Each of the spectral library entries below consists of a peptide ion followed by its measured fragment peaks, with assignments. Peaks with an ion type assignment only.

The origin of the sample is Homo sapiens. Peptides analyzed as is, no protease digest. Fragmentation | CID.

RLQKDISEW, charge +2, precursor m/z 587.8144
Mz: 205.097 | abundance: 17 | annotation: y1
Mz: 316.128 | abundance: 50 | annotation: y2-H2O
Mz: 398.250 | abundance: 59 | annotation: b3
Mz: 476.764 | abundance: 59 | annotation: b8-H2O++
Mz: 485.768 | abundance: 62 | annotation: b8++
Mz: 526.345 | abundance: 44 | annotation: b4
Mz: 641.371 | abundance: 100 | annotation: b5
Mz: 754.456 | abundance: 82 | annotation: b6
Mz: 823.474 | abundance: 20 | annotation: b7-H2O
Mz: 841.491 | abundance: 16 | annotation: b7
Mz: 970.530 | abundance: 81 | annotation: b8
Match confidence: very strong

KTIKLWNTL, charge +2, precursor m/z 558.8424
Mz: 233.149 | abundance: 8 | annotation: y2
Mz: 329.182 | abundance: 9 | annotation: y3-H2O
Mz: 347.192 | abundance: 8 | annotation: y3
Mz: 471.326 | abundance: 20 | annotation: b4
Mz: 484.288 | abundance: 9 | annotation: b8-H2O++
Mz: 484.783 | abundance: 32 | annotation: b8-NH3++
Mz: 493.292 | abundance: 13 | annotation: b8++
Mz: 515.262 | abundance: 13 | annotation: y4-H2O
Mz: 566.400 | abundance: 10 | annotation: b5-H2O
Mz: 584.413 | abundance: 24 | annotation: b5
Mz: 646.356 | abundance: 8 | annotation: y5
Mz: 770.491 | abundance: 14 | annotation: b6
Mz: 774.451 | abundance: 10 | annotation: y6
Mz: 884.532 | abundance: 13 | annotation: b7
Mz: 887.532 | abundance: 46 | annotation: y7
Mz: 970.574 | abundance: 9 | annotation: y8-H2O
Mz: 988.582 | abundance: 100 | annotation: y8
Match confidence: very strong

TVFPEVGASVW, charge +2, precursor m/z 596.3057
Mz: 205.097 | abundance: 28 | annotation: y1
Mz: 228.134 | abundance: 6 | annotation: internal VGA
Mz: 348.191 | abundance: 34 | annotation: b3
Mz: 391.196 | abundance: 23 | annotation: y3
Mz: 519.255 | abundance: 71 | annotation: y5
Mz: 574.286 | abundance: 40 | annotation: b5
Mz: 618.323 | abundance: 47 | annotation: y6
Mz: 673.353 | abundance: 100 | annotation: b6
Mz: 730.378 | abundance: 6 | annotation: b7
Mz: 801.412 | abundance: 39 | annotation: b8
Mz: 844.416 | abundance: 59 | annotation: y8
Mz: 888.443 | abundance: 7 | annotation: b9
Mz: 969.503 | abundance: 18 | annotation: b10-H2O
Mz: 987.513 | abundance: 80 | annotation: b10
Match confidence: very strong